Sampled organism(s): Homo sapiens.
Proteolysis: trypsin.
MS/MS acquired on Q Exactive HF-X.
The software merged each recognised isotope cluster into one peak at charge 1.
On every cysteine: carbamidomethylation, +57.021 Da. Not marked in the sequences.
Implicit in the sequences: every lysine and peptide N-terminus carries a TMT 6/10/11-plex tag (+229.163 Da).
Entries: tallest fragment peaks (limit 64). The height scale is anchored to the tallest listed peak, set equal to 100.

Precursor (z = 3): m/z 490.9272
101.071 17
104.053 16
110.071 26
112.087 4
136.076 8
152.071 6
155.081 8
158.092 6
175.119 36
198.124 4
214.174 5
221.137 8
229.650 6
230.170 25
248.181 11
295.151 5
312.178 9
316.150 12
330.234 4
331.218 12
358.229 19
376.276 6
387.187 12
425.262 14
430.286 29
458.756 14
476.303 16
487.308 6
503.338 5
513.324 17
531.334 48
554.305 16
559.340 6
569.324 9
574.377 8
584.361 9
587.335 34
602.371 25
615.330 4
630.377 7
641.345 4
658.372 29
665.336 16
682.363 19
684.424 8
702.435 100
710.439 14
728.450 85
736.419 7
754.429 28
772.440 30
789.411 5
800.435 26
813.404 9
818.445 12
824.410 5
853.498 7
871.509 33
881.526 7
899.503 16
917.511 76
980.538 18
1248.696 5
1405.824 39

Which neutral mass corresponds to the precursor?
The calculation (m/z − 1.00728) × 3 returns 1469.760 Da.

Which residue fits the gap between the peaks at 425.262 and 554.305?
Here the gap is 129.043, a match for glutamate (E) with its residue mass of 129.043.

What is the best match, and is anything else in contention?
- QTQAMQELHR (firm, 99%)

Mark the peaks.
Imm-Q 101.071 | Imm-M 104.053 | Imm-H 110.071 | Imm-R-NH3 112.087 | y1-NH3 158.092 | y1 175.119 | intact tag 230.170 | y2-NH3 295.151 | y2 312.178 | a1 330.234 | b1 358.229 | y3 425.262 | y4 554.305 | a3 559.340 | b3-H2O 569.324 | b3 587.335 | a4 630.377 | b4-NH3 641.345 | b4 658.372 | y5-NH3 665.336 | y5 682.363 | b5 789.411 | y6 813.404